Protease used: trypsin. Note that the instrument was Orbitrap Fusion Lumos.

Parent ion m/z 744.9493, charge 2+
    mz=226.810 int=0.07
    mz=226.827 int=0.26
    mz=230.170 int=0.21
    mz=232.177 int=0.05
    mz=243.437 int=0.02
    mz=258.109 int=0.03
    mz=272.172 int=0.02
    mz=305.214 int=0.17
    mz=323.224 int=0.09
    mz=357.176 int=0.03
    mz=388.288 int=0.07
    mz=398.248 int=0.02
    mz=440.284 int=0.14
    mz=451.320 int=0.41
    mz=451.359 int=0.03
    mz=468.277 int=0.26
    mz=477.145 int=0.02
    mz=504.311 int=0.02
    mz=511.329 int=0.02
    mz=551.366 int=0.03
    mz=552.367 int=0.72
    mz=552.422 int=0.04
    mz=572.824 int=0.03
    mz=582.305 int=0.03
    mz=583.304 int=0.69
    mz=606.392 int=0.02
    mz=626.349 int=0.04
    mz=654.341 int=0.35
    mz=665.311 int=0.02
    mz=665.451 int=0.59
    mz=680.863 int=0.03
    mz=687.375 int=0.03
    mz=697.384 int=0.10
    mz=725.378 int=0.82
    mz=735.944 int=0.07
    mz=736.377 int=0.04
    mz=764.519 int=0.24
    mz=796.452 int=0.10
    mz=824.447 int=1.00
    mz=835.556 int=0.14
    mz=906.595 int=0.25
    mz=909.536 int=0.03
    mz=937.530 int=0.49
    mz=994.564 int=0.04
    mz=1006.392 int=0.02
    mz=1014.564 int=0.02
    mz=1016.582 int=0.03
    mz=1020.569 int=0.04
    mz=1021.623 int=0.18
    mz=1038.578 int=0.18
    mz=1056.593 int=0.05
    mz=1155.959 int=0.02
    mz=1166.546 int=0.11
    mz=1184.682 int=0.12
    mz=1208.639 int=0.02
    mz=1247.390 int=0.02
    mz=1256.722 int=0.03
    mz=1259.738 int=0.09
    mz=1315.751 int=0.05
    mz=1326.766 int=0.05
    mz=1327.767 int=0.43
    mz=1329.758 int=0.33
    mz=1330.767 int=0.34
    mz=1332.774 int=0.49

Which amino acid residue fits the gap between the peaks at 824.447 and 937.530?
The observed gap, 113.083, agrees with the residue mass of leucine or isoleucine (L/I), 113.084.

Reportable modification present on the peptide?
Yes. Modification(s): a TMTpro tag on the N-terminus and a TMTpro tag on K8.

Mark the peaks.
y1+: 451.320
y2+: 552.367
y3+: 665.451
y4+: 764.519
y5+: 835.556
y6+: 906.595
y7+: 1021.623
b1+: 468.277
b2+: 583.304
b3+: 654.341
b4+: 725.378
b5+: 824.447
b6+: 937.530
b7+: 1038.578
b7-H2O+: 1020.569
a1+: 440.284
a3+: 626.349
a4+: 697.384
a5+: 796.452
a6+: 909.536
precursor-H2O++: 735.944
int(DAA): 258.109
int(DAAV): 357.176
whole tag: 305.214

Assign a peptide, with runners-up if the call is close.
{"[TMTpro]-YDAAVITK[TMTpro]": "99%"}

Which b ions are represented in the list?
b1, b2, b3, b4, b5, b6 and b7.

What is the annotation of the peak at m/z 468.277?
The annotation at m/z 468.277 is b1+, which stands for the first residue (Y), charge 1+.

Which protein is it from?
Large ribosomal subunit protein uL4 (rplD, P61061), residues 187 to 194.

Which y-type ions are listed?
y1, y2, y3, y4, y5, y6 and y7.